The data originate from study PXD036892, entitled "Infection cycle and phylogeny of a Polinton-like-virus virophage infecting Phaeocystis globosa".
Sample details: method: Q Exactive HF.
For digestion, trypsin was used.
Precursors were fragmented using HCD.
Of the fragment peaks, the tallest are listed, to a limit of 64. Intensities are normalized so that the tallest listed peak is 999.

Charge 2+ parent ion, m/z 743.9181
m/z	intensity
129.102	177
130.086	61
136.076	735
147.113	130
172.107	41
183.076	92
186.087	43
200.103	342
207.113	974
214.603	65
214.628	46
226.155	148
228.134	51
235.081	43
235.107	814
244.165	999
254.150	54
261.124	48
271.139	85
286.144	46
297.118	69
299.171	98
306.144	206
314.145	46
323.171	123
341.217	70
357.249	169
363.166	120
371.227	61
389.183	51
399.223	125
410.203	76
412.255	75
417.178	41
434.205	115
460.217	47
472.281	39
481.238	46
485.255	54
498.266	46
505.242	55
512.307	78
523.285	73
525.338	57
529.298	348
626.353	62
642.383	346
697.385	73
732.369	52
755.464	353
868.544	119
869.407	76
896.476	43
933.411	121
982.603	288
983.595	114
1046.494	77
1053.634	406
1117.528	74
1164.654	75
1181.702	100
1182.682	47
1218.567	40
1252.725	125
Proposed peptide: AYAQANLLLGDIPK (confidence 0.99)
PTMs: none
Formula: C68H111N17O20
Calculated mass: 1485.8191 Da
Mass error: +1.7 ppm
Bond coverage: 12 of 13
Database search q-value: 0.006
Peptide ends: one end was not made by the enzyme
Residues the ladder does not order: A1-Y2
Interpreted peaks: 147.113: y1 | 244.165: y2 | 357.249: y3 | 472.281: y4 | 529.298: y5 | 642.383: y6 | 755.464: y7 | 868.544: y8 | 982.603: y9 | 1053.634: y10 | 1181.702: y11 | 1252.725: y12 | 235.107: b2 | 306.144: b3 | 434.205: b4 | 505.242: b5 | 732.369: b7 | 129.102: y1-H2O | 130.086: y1-NH3 | 226.155: y2-H2O | 1164.654: y11-NH3 | 417.178: b4-NH3 | 207.113: a2 | 172.107: internal-AQ-CO | 186.087: internal-AN | 200.103: internal-AQ | 228.134: internal-NL | 271.139: internal-AQA | 299.171: internal-ANL | 314.145: internal-QAN | 341.217: internal-NLL | 363.166: internal-YAQ | 399.223: internal-LLGD | 412.255: internal-ANLL | 136.076: immonium Y